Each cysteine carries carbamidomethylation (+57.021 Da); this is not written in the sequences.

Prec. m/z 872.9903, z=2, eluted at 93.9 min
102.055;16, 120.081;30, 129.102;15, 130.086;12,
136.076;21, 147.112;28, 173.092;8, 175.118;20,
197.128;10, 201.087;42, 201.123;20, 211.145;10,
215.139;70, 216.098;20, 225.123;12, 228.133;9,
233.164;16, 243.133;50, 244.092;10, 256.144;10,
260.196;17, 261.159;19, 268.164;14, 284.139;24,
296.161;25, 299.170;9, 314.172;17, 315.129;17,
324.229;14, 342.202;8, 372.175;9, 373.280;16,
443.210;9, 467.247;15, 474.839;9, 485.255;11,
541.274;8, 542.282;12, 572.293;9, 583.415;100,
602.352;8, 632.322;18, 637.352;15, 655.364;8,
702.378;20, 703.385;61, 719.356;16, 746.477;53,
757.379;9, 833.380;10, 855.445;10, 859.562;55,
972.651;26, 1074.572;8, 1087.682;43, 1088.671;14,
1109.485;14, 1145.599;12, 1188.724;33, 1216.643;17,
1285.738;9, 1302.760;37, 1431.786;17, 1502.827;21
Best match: ELAENTDILYPLLLK (near certain)
Mods: none | Formula: C81H133N17O25 | Error: +0.1 ppm | Share of listed intensity explained: 63% | Residues the ladder does not order: E1-L2, P11-L12
Peak annotations: 102.055 a1, 129.102 y1-18, 130.086 y1-17, 136.076 imm. Y, 147.112 y1, 173.092 internal AE-28, 201.087 internal AE, 211.145 internal PL, 215.139 a2, 216.098 internal NT, 225.123 b2-18, 243.133 b2, 244.092 internal EN, 260.196 y2, 296.161 b3-18, 314.172 b3, 315.129 internal AEN, 324.229 internal PLL, 342.202 internal DIL, 373.280 y3, 443.210 b4, 583.415 y5, 746.477 y6, 859.562 y7, 972.651 y8, 1087.682 y9, 1188.724 y10, 1285.738 y11-17, 1302.760 y11, 1431.786 y12, 1502.827 y13

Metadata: The specimen is from Marchantia polymorpha. The sample was digested using trypsin. The spectra come from Q Exactive Plus, and fragmentation was by HCD.